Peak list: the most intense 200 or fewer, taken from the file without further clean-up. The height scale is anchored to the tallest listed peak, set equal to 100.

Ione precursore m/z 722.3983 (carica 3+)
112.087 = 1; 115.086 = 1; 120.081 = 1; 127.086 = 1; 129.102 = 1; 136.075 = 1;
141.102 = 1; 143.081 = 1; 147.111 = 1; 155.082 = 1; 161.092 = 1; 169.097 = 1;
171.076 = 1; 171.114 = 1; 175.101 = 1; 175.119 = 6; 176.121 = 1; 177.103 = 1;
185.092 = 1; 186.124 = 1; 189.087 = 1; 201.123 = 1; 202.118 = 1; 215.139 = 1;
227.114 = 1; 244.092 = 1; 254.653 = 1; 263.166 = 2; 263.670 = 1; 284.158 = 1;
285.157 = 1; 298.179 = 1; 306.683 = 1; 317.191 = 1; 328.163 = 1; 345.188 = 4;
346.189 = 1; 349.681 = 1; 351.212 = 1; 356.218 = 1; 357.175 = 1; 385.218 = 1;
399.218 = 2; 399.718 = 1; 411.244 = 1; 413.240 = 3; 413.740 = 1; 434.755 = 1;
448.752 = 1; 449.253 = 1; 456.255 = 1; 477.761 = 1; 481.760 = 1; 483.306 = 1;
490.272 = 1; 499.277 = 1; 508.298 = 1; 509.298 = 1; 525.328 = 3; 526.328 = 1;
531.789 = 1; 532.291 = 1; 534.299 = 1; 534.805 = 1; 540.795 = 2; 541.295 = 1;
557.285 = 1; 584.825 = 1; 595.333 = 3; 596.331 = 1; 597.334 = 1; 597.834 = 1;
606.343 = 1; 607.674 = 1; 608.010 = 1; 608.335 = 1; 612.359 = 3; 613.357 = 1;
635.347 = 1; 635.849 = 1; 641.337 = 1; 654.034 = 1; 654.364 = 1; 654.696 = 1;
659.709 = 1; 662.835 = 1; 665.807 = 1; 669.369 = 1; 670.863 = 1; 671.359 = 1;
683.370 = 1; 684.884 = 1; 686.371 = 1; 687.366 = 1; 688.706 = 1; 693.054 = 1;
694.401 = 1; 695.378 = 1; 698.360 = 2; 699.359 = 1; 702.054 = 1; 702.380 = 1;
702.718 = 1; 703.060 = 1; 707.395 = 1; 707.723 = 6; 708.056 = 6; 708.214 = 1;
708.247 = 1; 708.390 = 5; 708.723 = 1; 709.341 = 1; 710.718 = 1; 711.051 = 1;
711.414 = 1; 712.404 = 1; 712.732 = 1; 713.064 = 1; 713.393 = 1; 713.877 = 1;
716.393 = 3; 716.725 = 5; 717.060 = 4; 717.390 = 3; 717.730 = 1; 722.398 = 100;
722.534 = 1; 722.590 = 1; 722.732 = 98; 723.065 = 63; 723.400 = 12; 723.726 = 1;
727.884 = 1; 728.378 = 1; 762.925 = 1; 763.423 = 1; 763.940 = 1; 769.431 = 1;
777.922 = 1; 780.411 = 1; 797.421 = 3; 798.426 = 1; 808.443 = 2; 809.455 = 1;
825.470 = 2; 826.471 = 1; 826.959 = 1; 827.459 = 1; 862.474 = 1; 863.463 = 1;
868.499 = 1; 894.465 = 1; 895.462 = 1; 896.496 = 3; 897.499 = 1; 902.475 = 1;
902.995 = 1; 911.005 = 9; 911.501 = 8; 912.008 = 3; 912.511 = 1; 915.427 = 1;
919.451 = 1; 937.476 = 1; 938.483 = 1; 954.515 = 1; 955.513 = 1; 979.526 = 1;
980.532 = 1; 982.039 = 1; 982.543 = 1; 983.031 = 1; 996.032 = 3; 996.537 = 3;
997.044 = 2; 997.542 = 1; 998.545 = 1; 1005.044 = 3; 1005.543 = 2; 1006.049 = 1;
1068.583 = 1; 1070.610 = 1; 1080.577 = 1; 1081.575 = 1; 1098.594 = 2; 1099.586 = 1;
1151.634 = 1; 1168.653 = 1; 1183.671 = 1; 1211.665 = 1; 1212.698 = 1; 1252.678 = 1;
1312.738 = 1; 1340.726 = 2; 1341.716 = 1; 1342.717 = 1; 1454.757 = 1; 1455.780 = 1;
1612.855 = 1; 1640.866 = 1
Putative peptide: TSRPAQGVVTTLENVSPPRR, very strong
Elemental formula: C91H157N31O30
Monoisotopic mass: 2164.1713 Da
Bond coverage: 16 of 19
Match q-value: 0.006
Protein's organism: Homo sapiens
Ions assigned: 112.09: immonium R-NH3, 141.10: int PA-CO, 161.09: a2, 169.10: int PA, 171.08: b2-H2O, 175.12: y1, 176.12: y1 isotope, 185.09: int SP, 189.09: b2, 201.12: int VT, 215.14: int TL, 244.09: int EN, 254.65: y4-NH3 2+, 263.17: y4 2+, 263.67: y4 2+ isotope, 285.16: int QGV, 306.68: y5 2+, 317.19: a3, 328.16: b3-NH3, 345.19: b3, 346.19: b3 isotope, 349.68: b7 2+, 351.21: int PPR, 356.22: y6 2+, 357.18: int LEN, 399.22: b8 2+, 399.72: b8 2+ isotope, 411.24: y3-NH3, 413.24: y7 2+, 413.74: y7 2+ isotope, 448.75: b9 2+, 449.25: b9 2+ isotope, 477.76: y8 2+, 490.27: b10-H2O 2+, 499.28: b10 2+, 508.30: y4-NH3, 509.30: y4-NH3 isotope, 525.33: y4, 526.33: y4 isotope, 534.30: y9 2+, 534.81: y9 2+ isotope, 540.80: b11-H2O 2+, 541.30: b11-H2O 2+ isotope, 584.83: y10 2+, 595.33: y5-NH3, 596.33: y5-NH3 isotope, 597.33: b12-H2O 2+, 597.83: b12-H2O 2+ isotope, 606.34: b12 2+, 607.67: y17 3+, 608.01: y17 3+ isotope, 612.36: y5, 613.36: y5 isotope, 635.35: y11 2+, 635.85: y11 2+ isotope, 641.34: b6, 659.71: y18 3+, 670.86: b13 2+, 671.36: b13 2+ isotope, 684.88: y12 2+, 694.40: y6-NH3, 698.36: b7, 699.36: b7 isotope, 716.39: precursor-H2O 3+, 716.73: precursor-NH3 3+, 717.06: precursor-NH3 3+ isotope, 717.39: precursor-NH3 3+ 2nd isotope, 717.73: precursor-NH3 3+ 3rd isotope, 722.40: precursor 3+, 722.73: precursor 3+ isotope, 723.07: precursor 3+ 2nd isotope, 723.40: precursor 3+ 3rd isotope, 727.88: b14 2+, 762.93: y14 2+, 763.42: y14 2+ isotope, 769.43: a8, 780.41: b8-NH3, 797.42: b8, 798.43: b8 isotope, 808.44: y7-NH3, 825.47: y7, 826.47: y7 isotope, 826.96: y15 2+, 827.46: y15 2+ isotope, 862.47: y16 2+, 868.50: a9, 896.50: b9, 897.50: b9 isotope, 911.01: y17 2+, 911.50: y17 2+ isotope, 912.01: y17 2+ 2nd isotope, 912.51: y17 2+ 3rd isotope, 937.48: y8-NH3, 938.48: y8-NH3 isotope, 954.52: y8, 955.51: y8 isotope, 979.53: b10-H2O, 980.53: b10-H2O isotope, 996.03: b19 2+, 996.54: b19 2+ isotope, 997.04: b19 2+ 2nd isotope, 997.54: b19 2+ 3rd isotope, 1080.58: b11-H2O, 1081.58: b11-H2O isotope, 1098.59: b11, 1151.63: y10-NH3, 1168.65: y10, 1211.67: b12, 1252.68: y11-NH3, 1340.73: b13, 1454.76: b14, 1640.87: b16

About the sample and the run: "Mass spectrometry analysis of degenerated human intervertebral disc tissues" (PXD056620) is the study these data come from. The sample was sourced from Homo sapiens. Recorded for this sample: material: intervertebral disc; clinical group: degenerative disc disease. The protease here was trypsin. Fragmentation: HCD; instrument: Q Exactive HF.